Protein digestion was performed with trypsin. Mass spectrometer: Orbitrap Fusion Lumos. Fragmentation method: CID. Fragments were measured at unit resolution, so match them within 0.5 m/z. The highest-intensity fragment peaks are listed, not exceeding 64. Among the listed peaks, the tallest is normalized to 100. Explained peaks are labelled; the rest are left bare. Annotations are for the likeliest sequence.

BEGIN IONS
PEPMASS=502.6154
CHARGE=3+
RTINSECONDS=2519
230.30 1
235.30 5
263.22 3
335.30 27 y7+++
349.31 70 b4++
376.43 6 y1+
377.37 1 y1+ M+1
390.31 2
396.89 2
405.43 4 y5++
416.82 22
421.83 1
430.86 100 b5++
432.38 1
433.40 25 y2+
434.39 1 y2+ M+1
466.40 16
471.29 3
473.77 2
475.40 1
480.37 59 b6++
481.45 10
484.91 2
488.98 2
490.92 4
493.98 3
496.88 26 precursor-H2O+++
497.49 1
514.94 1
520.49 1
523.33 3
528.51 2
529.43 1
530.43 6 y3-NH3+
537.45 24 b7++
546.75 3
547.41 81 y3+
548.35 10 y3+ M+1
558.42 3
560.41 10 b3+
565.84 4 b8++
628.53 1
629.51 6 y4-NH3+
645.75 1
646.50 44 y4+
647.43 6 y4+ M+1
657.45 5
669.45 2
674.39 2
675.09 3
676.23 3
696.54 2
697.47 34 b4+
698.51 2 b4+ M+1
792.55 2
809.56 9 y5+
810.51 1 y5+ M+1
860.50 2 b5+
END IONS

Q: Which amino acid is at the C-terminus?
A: Lysine (K).

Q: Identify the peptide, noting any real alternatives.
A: (+229.16)-C(+57.02)LGHYVNGK(+229.16)
Reliability: 99%